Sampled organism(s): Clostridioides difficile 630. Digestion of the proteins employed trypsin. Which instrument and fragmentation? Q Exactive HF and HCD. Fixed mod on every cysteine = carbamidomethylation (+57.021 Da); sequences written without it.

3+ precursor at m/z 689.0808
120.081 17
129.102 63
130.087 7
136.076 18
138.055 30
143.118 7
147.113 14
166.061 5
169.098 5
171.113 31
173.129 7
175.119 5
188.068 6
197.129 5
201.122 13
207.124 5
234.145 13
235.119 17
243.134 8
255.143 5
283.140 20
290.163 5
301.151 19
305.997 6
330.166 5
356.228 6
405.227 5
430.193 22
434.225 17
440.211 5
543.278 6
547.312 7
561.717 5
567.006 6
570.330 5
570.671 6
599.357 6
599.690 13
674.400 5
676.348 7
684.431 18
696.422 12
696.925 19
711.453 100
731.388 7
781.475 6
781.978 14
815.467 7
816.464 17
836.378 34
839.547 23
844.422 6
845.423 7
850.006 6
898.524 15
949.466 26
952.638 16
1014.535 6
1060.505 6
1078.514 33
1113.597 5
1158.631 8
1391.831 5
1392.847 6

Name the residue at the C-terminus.
The residue is arginine (R).

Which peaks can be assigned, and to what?
175.119 y1
711.453 y7
356.228 y7^2+
839.547 y8
952.638 y9
1391.831 y13
696.422 y13^2+
781.475 y15^2+
850.006 y16^2+
898.524 y17^2+
599.357 y17^3+
171.113 b2
674.400 b7
1014.535 b10
1113.597 b11
143.118 a2
405.227 internal AVPH
440.211 internal PENV
599.690 y17^3+ 13C
696.925 y13^2+ 13C

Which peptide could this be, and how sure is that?
VAVPHGLPENVIKPAIAIAR (near certain, 99%)